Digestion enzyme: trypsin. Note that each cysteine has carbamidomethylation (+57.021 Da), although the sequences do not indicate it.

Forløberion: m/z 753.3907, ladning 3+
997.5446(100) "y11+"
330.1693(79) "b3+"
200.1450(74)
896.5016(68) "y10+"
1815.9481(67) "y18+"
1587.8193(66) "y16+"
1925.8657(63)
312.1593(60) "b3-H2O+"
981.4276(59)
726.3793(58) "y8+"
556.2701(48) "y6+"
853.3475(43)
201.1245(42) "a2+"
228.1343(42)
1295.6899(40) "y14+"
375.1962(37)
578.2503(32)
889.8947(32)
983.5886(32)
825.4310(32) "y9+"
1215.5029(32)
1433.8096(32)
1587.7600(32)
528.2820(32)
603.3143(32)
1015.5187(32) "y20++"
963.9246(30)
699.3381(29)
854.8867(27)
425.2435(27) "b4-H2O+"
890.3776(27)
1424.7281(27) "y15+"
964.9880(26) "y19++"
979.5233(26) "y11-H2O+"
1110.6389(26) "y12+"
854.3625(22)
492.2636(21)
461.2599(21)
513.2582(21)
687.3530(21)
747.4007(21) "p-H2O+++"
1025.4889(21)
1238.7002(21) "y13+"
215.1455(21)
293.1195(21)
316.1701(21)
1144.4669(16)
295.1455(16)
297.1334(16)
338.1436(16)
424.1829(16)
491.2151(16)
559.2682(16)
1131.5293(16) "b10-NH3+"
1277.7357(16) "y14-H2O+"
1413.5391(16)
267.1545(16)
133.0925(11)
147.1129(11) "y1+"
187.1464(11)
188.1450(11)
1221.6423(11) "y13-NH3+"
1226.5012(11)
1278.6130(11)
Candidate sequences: {"DLTLDIYEGQITAVLGHSGAGK": 0.99}
PTMs: none | Elemental formula: C99H160N26O34 | Bonds covered: 14 of 21 | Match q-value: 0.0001 | Precursor neutral mass: 2257.150 Da